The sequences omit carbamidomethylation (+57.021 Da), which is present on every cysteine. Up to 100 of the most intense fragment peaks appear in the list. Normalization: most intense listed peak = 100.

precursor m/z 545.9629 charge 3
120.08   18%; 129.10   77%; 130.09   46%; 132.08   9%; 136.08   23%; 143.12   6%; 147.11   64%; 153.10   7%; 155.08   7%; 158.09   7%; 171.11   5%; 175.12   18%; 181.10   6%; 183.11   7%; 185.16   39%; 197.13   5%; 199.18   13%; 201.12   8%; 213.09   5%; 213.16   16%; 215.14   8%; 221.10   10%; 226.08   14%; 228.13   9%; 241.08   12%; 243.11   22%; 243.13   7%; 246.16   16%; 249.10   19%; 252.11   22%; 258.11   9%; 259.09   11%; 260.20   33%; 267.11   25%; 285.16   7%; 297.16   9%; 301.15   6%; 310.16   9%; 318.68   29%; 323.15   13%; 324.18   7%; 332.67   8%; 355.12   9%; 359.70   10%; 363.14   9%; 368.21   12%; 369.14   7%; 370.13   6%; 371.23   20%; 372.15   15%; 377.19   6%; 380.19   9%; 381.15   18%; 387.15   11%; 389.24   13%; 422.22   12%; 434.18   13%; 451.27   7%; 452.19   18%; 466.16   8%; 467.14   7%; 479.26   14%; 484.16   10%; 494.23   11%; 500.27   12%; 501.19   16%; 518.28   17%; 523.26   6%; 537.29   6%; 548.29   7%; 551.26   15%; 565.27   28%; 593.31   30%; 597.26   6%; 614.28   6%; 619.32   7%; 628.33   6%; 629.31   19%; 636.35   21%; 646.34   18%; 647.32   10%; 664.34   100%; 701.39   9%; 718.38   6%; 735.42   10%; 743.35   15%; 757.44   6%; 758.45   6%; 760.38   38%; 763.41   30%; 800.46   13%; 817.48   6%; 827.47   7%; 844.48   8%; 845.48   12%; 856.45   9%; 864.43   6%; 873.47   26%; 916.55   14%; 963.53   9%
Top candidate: VLEHNAVLNQEELK (99%)
Modified residues: none
Elemental formula: C71H118N20O24
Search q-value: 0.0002
Source protein: Neutral zinc metallopeptidase (TDE_2163, Q73KQ4)
Taxon: Treponema denticola
Peak identities: 129.10 = y1-H2O; 130.09 = y1-NH3; 147.11 = y1; 185.16 = a2; 213.16 = b2; 260.20 = y2; 285.16 = int(NAV); 297.16 = b5 2+; 323.15 = int(HNA); 332.67 = b6 2+; 363.14 = int(EHN-H2O); 369.14 = int(QEE-H2O); 371.23 = y3-H2O; 380.19 = int(LEH); 381.15 = int(EHN); 387.15 = int(QEE); 389.24 = y3; 422.22 = int(HNAV); 451.27 = a4; 452.19 = int(EHNA); 479.26 = b4; 494.23 = int(LEHN); 500.27 = y4-H2O; 501.19 = int(NQEE); 518.28 = y4; 593.31 = b5; 628.33 = y5-H2O; 629.31 = y5-NH3; 636.35 = a6; 646.34 = y5; 664.34 = b6; 735.42 = a7; 743.35 = y6-NH3; 760.38 = y6; 763.41 = b7; 856.45 = y7-NH3; 873.47 = y7

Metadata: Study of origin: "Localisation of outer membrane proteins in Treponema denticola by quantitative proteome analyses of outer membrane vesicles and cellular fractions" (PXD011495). Derived from Treponema denticola ATCC 35405. Sample details: strain: ATCC 35405. The proteins underwent trypsin digestion. Instrument | Q Exactive.